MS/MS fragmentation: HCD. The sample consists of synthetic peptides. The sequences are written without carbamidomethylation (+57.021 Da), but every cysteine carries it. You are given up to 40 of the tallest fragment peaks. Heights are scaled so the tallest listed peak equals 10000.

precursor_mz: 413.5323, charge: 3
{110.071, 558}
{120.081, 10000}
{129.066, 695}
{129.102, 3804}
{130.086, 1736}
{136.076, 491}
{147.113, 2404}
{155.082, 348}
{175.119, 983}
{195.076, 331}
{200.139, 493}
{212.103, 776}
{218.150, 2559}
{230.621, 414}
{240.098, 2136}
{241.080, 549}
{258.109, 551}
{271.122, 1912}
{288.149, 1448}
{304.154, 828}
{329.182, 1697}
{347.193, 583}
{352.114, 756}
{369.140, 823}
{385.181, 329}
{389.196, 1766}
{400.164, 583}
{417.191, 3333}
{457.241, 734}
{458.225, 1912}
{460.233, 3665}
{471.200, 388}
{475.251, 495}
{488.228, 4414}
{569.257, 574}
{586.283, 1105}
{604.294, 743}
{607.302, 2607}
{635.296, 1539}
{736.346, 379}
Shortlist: {"MREAFEQEAK": "99%"}
Modified residues: none | Formula: C52H83N15O18S | Precursor error: -0.8 ppm | Share of listed intensity explained: 86% | Bond coverage: 8 of 9
Labelled peaks: 120.08 [imm. F]; 488.23 [b4]; 129.10 [y1-H2O]; 460.23 [a4]; 417.19 [b3]; 607.30 [a5]; 218.15 [y2]; 147.11 [y1]; 240.10 [int. EQ-H2O]; 271.12 [b2-NH3]; 458.23 [y4-NH3]; 389.20 [a3]; 130.09 [y1-NH3]; 329.18 [y3-H2O]; 635.30 [b5]; 288.15 [b2]; 586.28 [y5-H2O]; 604.29 [y5]; 457.24 [y4-H2O]; 347.19 [y3]; 400.16 [b3-NH3]; 258.11 [int. EQ]; 475.25 [y4]; 200.14 [y2-H2O]; 471.20 [b4-NH3]